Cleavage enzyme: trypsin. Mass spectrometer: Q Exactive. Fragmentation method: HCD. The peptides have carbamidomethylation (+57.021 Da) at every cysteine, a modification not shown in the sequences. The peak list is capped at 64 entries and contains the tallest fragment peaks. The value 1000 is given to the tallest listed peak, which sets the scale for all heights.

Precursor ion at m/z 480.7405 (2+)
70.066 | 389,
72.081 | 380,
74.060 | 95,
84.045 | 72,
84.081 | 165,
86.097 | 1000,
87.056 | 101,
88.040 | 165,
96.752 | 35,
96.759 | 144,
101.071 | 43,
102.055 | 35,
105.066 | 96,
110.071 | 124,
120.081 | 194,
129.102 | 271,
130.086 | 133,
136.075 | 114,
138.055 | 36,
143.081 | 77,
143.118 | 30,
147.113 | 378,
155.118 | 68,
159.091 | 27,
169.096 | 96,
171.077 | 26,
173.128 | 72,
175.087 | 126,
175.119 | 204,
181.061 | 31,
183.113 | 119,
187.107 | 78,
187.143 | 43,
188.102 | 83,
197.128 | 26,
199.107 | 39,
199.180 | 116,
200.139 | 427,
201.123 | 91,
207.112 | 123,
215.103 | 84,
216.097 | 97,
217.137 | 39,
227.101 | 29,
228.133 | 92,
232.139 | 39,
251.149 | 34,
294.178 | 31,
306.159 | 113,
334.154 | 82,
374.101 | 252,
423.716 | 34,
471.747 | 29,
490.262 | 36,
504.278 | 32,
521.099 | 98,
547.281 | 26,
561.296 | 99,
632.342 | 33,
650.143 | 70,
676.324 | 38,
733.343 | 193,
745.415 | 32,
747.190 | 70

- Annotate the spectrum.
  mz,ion
86.097,imm. L/I
87.056,a1
88.040,imm. D
175.119,y1
200.139,a2
228.133,b2
423.716,y8²⁺
490.262,y4
561.296,y5
676.324,y6
733.343,y7

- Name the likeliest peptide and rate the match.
  NLGDASLDR (prob. 99%)

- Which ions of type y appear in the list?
  y1, y4, y5, y6, y7 and y8.

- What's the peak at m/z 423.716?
  Ion y8²⁺ is the peak at m/z 423.716: the last 8 residues (LGDASLDR), charge 2+.

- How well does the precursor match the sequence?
  The calculated m/z is 480.7409, so the error is -0.8 ppm.